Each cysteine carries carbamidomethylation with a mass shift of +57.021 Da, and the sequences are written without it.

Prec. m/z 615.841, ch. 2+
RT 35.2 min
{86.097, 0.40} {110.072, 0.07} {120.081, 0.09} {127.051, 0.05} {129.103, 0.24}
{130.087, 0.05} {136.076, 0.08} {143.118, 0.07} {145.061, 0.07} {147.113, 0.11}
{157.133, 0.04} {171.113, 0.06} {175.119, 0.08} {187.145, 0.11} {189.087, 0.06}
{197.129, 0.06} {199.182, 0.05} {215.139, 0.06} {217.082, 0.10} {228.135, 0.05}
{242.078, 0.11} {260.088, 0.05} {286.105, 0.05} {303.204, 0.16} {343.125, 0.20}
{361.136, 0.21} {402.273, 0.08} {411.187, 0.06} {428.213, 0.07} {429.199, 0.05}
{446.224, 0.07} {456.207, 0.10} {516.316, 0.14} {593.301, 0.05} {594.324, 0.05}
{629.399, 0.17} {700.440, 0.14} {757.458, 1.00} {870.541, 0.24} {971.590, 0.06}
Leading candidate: GSDTLGAINVGVK, 99%
PTMs: none
Formula: C52H91N15O19
Matched intensity: 84%
Backbone bonds with an ion: 10 of 12
Precursor neutral mass: 1229.667 Da
Stretches of unproven order: G1-S2, G11-V12
Ions assigned:
immonium L/I 86.097
b2-H2O 127.051
y1-H2O 129.103
y1-NH3 130.087
int. LG-CO 143.118
b2 145.061
y1 147.113
int. LG 171.113
int. TL-CO 187.145
int. DT-CO 189.087
int. TL-H2O 197.129
int. TL 215.139
int. DT 217.082
int. IN 228.135
b3-H2O 242.078
b3 260.088
y3 303.204
b4-H2O 343.125
b4 361.136
y4 402.273
b5-H2O 456.207
y5 516.316
y6 629.399
y7 700.440
y8 757.458
y9 870.541
y10 971.590

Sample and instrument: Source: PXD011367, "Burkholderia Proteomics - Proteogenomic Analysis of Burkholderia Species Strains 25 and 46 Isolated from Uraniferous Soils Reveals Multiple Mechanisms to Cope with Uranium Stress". The sample originates from Burkholderia sp. H5.7(2011). The protease used was trypsin. Analysis was carried out on Q Exactive.